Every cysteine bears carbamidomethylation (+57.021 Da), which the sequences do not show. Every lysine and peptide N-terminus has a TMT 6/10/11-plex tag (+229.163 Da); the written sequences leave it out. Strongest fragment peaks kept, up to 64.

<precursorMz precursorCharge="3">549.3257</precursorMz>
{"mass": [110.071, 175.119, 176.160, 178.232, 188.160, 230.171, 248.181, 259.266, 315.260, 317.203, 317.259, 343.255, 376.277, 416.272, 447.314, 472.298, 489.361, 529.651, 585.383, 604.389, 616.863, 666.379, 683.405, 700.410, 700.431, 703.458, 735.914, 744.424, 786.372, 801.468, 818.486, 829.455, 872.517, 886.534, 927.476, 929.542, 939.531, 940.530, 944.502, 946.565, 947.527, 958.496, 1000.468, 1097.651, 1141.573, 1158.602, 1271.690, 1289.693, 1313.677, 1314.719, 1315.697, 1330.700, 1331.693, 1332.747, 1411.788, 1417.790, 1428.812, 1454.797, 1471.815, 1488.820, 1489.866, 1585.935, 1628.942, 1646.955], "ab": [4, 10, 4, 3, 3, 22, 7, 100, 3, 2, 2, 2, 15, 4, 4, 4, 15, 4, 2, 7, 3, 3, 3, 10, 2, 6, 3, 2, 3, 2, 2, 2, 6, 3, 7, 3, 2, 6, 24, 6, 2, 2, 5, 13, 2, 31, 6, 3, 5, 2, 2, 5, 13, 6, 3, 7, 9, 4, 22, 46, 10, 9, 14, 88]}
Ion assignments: 175.119 [y1+]; 946.565 [y5+]; 343.255 [b1+]; 472.298 [b2+]; 585.383 [b3+]; 700.410 [b4+]; 829.455 [b5+]; 958.496 [b6+]; 929.542 [y5-NH3+]; 315.260 [a1+]; 230.171 [tag ion]
ID: LELDEEKRR
Probability correct: 90%
Modifications: only the fixed ones
Mass error: -0.7 ppm
Share of listed intensity explained: 11%
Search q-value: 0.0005
Neutral mass: 1644.955 Da
Order taken from the database: K7-R8

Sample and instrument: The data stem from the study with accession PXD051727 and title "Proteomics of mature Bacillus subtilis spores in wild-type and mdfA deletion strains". The sample material stems from Bacillus subtilis PY79. Sample conditions: strain: PY79; material: mature spores; extract: high pH reversed-phase peptide fraction; fraction: 3. Protease used: trypsin. MS/MS acquired on Orbitrap Fusion.